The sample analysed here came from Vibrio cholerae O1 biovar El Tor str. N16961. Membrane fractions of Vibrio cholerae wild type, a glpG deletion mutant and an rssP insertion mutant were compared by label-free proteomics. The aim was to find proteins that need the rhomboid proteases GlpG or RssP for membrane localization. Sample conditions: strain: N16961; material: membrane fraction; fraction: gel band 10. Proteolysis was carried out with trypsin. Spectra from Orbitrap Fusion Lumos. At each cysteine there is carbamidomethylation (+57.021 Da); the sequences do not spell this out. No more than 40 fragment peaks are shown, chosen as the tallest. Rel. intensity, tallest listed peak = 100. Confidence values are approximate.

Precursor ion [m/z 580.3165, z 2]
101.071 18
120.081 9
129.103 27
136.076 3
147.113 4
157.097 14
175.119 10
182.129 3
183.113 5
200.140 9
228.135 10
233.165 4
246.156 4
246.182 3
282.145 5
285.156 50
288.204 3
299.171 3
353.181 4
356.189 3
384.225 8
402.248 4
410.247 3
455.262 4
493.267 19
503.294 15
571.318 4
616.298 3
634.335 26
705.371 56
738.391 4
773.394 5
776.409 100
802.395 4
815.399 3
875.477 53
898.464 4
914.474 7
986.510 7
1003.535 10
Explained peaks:
- 175.119: y1
- 288.204: y2
- 402.248: y3
- 503.294: y4
- 634.335: y5
- 705.371: y6
- 776.409: y7
- 875.477: y8
- 1003.535: y9
- 157.097: b2
- 285.156: b3
- 384.225: b4
- 455.262: b5
- 986.510: y9-NH3
- 493.267: y9-H2O^2
- 129.103: a2
- 200.140: int. VQ-CO
- 228.135: int. VQ
- 299.171: int. QVA
- 101.071: imm Q
Potential peptides:
1. GVQVAAMTNLR: 99%
Calculated monoisotopic mass: 1158.6179 Da
Bond coverage: 9 of 10
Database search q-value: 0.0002
Source protein: Large ribosomal subunit protein uL10 (rplJ, Q9KV32)
Protein positions: 32-42
Protein's organism: Vibrio cholerae
Neutral mass: 1158.618 Da